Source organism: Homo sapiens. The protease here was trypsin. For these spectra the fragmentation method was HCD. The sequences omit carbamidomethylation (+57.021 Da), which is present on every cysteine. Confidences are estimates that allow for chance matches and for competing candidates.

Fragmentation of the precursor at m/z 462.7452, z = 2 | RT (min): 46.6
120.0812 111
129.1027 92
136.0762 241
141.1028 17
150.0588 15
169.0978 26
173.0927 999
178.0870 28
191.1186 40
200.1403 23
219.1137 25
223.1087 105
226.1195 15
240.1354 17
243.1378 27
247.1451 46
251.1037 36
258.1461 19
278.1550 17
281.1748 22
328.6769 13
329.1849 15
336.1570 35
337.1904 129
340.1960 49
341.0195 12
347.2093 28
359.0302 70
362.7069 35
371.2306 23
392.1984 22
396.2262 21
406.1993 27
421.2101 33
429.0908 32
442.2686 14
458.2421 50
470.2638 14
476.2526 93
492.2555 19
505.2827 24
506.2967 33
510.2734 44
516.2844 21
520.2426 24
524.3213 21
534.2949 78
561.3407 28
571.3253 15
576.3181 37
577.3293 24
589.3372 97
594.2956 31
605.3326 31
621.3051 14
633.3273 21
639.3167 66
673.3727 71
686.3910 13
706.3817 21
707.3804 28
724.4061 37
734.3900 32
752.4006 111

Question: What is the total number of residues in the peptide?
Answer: Its length is 8 residues.

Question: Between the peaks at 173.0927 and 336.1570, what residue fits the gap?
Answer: The step is 163.0643; tyrosine (Y) has residue mass 163.0633 and matches it.

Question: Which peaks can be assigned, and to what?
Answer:
173.0927 y2+
336.1570 y3+
706.3817 y6+
219.1137 b2+
347.2093 b3+
476.2526 b4+
589.3372 b5+
752.4006 b6+
458.2421 b4-H2O+
571.3253 b5-H2O+
734.3900 b6-H2O+
191.1186 a2+
561.3407 a5+
724.4061 a6+
200.1403 internal AK
240.1354 internal KE-H2O
258.1461 internal KE
329.1849 internal AKE
371.2306 internal KEI
406.1993 internal EIY
442.2686 internal AKEI
534.2949 internal KEIY
120.0812 Imm-F
136.0762 Imm-Y

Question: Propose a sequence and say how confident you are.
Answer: FAKEIYPG, probability 0.95

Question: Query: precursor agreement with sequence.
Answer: Calculated m/z: 462.7449; error: +0.6 ppm.